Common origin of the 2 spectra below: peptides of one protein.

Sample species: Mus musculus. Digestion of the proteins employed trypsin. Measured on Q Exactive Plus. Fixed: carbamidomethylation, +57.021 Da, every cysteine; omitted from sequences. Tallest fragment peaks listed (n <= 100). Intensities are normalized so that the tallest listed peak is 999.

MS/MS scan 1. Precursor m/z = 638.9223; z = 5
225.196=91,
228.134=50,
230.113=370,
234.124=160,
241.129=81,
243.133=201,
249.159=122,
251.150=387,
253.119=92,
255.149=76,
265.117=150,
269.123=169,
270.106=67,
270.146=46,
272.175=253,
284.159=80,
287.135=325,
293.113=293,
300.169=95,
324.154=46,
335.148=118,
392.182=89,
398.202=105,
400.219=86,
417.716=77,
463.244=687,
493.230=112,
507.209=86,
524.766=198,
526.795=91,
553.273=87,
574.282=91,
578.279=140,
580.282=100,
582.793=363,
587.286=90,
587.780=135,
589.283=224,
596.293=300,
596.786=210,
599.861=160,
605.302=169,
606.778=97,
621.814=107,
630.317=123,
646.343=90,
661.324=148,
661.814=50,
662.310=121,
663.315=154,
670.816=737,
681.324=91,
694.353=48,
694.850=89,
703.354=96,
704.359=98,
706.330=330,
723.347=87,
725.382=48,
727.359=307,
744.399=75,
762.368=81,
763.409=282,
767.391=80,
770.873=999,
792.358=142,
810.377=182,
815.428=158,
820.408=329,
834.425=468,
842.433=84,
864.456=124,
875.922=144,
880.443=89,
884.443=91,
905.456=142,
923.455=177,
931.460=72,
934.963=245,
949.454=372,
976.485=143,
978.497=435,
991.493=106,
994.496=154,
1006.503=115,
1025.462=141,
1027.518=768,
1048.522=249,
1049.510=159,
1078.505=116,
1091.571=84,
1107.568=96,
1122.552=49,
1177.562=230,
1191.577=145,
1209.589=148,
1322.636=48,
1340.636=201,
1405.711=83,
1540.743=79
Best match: NTALETLHQNSITQVSIYEVDKQDCRK
Confidence in the match: 99%
Fragment assignments: y3 463.244 | y4 578.279 | y5 706.330 | y6 834.425 | y6(2+) 417.716 | y7 949.454 | y8 1048.522 | y8(2+) 524.766 | y9 1177.562 | y9(2+) 589.283 | y10 1340.636 | y10(2+) 670.816 | y11(2+) 727.359 | y12 1540.743 | y12(2+) 770.873 | y13(2+) 820.408 | y14(2+) 884.443 | y15(2+) 934.963 | y16(2+) 991.493 | b3 287.135 | b4 400.219 | b6 630.317 | b8 880.443 | b10 1122.552 | b11 1209.589 | b11(2+) 605.302 | y9-H2O(2+) 580.282 | y10-H2O(2+) 661.814 | y10-NH3(2+) 662.310 | y12-NH3(2+) 762.368 | y14-NH3(2+) 875.922 | b3-H2O 269.123 | b3-NH3 270.106 | b7-H2O 725.382 | b10-NH3(2+) 553.273 | b11-H2O 1191.577 | b11-H2O(2+) 596.293 | b11-NH3(2+) 596.786 | b13-H2O 1405.711 | b13-H2O(2+) 703.354 | b14-H2O(2+) 767.391 | int(QV) 228.134 | int(TQ) 230.113 | int(LE) 243.133 | int(LH) 251.150 | int(YE-CO) 265.117 | int(YE) 293.113 | int(YEV) 392.182 | int(SIYE) 493.230 | int(YEVD) 507.209

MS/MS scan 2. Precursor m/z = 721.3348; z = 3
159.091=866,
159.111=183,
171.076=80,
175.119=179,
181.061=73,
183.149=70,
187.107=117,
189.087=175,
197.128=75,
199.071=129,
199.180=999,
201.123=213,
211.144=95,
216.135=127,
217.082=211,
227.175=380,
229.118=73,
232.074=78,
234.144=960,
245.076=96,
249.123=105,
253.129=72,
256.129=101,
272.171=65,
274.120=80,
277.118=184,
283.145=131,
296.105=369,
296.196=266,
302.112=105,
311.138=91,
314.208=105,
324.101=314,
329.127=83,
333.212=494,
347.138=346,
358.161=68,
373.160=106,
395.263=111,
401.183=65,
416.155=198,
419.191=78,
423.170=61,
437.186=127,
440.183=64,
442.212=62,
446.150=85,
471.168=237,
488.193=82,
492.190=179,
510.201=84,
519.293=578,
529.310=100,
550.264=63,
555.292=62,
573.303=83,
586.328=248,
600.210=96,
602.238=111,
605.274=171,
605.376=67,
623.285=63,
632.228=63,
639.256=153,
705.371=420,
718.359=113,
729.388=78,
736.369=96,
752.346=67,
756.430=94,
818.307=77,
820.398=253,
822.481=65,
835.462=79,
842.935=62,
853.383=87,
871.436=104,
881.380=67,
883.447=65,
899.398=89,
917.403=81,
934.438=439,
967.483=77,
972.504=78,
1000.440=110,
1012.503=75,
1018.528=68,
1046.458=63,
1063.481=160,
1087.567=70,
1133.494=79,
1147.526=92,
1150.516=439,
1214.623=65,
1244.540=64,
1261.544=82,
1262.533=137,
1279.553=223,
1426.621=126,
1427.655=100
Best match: LISVCYFESENDWWVSK
Confidence in the match: 99%
Fragment assignments: y2 234.144 | y3 333.212 | y4 519.293 | y5 705.371 | y6 820.398 | y7 934.438 | y8 1063.481 | y9 1150.516 | y10 1279.553 | y11 1426.621 | b2 227.175 | b3 314.208 | b5 573.303 | b6 736.369 | y2-H2O 216.135 | y7-NH3 917.403 | y8-NH3 1046.458 | y9-NH3 1133.494 | y10-H2O 1261.544 | y10-NH3 1262.533 | b3-H2O 296.196 | b4-H2O 395.263 | b5-H2O 555.292 | b6-H2O 718.359 | a2 199.180 | int(SV-CO) 159.111 | int(SV) 187.107 | int(ES-CO) 189.087 | int(ES-H2O) 199.071 | int(IS) 201.123 | int(ES) 217.082 | int(FE-CO) 249.123 | int(DW-CO) 274.120 | int(FE) 277.118 | int(YF-CO) 283.145 | int(CY-CO) 296.105 | int(DW) 302.112 | int(YF) 311.138 | int(CY) 324.101 | int(SVC-H2O) 329.127 | int(SVC) 347.138 | int(NDW) 416.155 | int(VCY) 423.170 | int(YFE) 440.183 | int(SEND) 446.150 | int(CYF) 471.168 | int(DWW) 488.193 | int(SVCY) 510.201 | int(CYFE) 600.210 | int(NDWW) 602.238 | immonium W 159.091

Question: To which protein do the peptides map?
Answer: Actin-related protein 2/3 complex subunit 1A (Arpc1a, Q9R0Q6).

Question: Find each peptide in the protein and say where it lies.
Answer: LISVCYFESENDWWVSK (119-135), NTALETLHQNSITQVSIYEVDKQDCRK (316-342).

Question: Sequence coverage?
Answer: Covered: 44 of 370 residues = 12%.